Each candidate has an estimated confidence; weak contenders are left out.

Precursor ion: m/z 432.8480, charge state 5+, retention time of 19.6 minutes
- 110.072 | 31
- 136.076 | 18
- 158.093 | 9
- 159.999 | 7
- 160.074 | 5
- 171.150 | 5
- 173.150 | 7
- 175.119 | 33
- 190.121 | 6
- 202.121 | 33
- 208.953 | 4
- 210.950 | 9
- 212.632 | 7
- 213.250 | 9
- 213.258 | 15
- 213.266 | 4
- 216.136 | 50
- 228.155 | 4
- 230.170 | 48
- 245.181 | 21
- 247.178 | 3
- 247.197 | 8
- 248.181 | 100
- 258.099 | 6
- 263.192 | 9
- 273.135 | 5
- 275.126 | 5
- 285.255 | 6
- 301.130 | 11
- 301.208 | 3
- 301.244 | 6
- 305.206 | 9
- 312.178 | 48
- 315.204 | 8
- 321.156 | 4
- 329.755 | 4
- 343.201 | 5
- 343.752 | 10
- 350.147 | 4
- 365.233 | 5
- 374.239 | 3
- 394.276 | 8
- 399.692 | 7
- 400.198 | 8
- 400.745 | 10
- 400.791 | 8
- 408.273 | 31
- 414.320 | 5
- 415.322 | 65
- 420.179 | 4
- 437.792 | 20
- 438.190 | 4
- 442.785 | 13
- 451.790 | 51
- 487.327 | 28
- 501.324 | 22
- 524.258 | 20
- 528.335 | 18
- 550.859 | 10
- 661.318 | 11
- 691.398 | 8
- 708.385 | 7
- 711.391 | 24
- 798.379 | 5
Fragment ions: 175.119 (y1), 312.178 (y2), 524.258 (y4), 661.318 (y5), 798.379 (y6), 399.692 (y6++), 343.752 (b2++), 408.273 (b3++), 451.790 (b4++), 501.324 (b5++), 550.859 (b6++), 158.093 (y1-NH3), 442.785 (b4-H2O++), 301.244 (a1), 350.147 (int HPD), 400.198 (int VYH), 438.190 (int YHH), 110.072 (Imm-H), 136.076 (Imm-Y), 230.170 (whole tag)
ID: [TMT6plex]-VK[TMT6plex]ESVVVYHHPDHR (0.99)
Chemical formula: C92[13C]8H156N26[15N]2O25 | Monoisotopic mass: 2159.2006 Da | Mass error: +1.4 ppm | Bond coverage: 10 of 13 | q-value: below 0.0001 | Source protein: Ferredoxin-thioredoxin reductase, variable chain (ftrV, P24018) | Position in protein: 9-22

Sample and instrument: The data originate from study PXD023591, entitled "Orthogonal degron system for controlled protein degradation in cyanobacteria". Sample organism: Synechococcus elongatus PCC 7942 = FACHB-805. The study installs and optimizes an orthogonal degron system for inducible, controlled protein degradation in the cyanobacterium Synechococcus elongatus PCC 7942. Proteome-wide effects were assessed by TMT-labelled quantitative proteomics comparing uninduced cultures with cultures induced for 2 h and 4 h, three replicates each, all multiplexed in one run. Sample conditions: strain: PCC 7942; method: TMT labelling, nanoLC-MS/MS Q Exactive HF-X, HCD DDA; mixed conditions: uninduced, 2 h induced, 4 h induced degron system (3 replicates each). Peptides were produced with trypsin as the protease.